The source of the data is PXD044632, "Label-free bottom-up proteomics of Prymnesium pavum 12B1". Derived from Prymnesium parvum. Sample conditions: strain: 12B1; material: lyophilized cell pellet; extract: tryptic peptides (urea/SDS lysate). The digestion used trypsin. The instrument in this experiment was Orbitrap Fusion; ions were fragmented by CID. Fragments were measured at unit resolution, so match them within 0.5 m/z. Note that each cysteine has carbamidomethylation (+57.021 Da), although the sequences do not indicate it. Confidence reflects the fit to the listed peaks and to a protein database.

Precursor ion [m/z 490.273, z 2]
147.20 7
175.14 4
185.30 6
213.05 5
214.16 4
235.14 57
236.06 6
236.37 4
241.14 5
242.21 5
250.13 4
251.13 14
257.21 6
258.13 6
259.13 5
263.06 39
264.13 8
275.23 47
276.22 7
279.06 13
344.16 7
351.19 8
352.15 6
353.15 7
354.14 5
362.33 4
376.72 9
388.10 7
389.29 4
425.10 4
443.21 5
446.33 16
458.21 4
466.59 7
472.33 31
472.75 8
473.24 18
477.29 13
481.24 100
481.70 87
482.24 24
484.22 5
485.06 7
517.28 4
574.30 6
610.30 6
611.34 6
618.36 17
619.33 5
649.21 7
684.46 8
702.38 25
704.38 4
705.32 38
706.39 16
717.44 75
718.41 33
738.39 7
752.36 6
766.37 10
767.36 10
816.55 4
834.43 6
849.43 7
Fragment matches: y1 +K (147.20), y2 +K (275.23), y5 +DID (618.36), y6 +V (717.44), b2 +YV (263.06), b3 +V (362.33), b4 +D (477.29), b6 +ID (705.32), y2-H2O (257.21), b3-H2O (344.16), a2 (235.14), precursor-H2O++ (481.24), y5 M+1 (619.33), b6 M+1 (706.39), y6 M+1 (718.41)
ID: YVVDIDKK
Match probability: 99%
Mods: none | Formula: C45H74N10O14 | Calculated mass: 978.5386 Da | Protein match: AAA+ ATPase domain-containing protein (AB1Y20_002379, A0AB34JAW5) | Location: 82-89 | Observed mass: 978.531 Da | Stretches of unproven order: Y1-V2, I5-D6